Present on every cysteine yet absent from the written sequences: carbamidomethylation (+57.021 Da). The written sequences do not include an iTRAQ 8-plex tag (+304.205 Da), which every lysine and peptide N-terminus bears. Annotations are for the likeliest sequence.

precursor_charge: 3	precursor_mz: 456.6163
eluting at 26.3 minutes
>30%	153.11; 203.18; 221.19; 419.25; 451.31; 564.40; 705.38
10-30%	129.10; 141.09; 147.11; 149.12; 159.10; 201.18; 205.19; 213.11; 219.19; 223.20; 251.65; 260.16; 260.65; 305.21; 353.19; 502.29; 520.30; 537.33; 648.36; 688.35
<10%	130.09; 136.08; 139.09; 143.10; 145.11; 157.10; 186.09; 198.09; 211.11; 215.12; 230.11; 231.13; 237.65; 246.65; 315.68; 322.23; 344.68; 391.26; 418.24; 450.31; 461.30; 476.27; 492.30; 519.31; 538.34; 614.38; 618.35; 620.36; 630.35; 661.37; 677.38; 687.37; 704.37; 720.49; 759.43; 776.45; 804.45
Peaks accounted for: {"y1 +K": 451.31, "y2 +L": 564.40, "y4 +GV": 720.49, "b1 +N": 419.25, "b2 +T": 520.30, "b3 +Q": 648.36, "b4 +G": 705.38, "b5 +V": 804.45, "b2-H2O": 502.29, "b3-H2O": 630.35, "b4-H2O": 687.37, "b4-NH3": 688.35, "a1": 391.26, "a2": 492.30, "a3": 620.36, "a4": 677.38, "a5": 776.45, "int GV-CO": 129.10, "int GV": 157.10, "int QG": 186.09, "int TQ": 230.11}
Peptide: NTQGVLK (0.99)
PTMs: only the fixed ones
Molecular formula: C46[13C]14H106N16[15N]2O17
Calculated mass: 1366.8394 Da
Mass error: -9.0 ppm
Backbone bonds with an ion: 6 of 6
Order not shown by the fragments: none

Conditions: Sample source (organism): Sus scrofa domesticus. The sample: run type: fraction series; strain: Duroc x Landrace x Large White crossbred; material: longissimus dorsi skeletal muscle; multiplexed diets: control (1.31% lysine), lysine deficiency (0.83% lysine), lysine rescue, pooled reference; fraction: 14. The proteins were cleaved with trypsin. Measured on Orbitrap Fusion (HCD).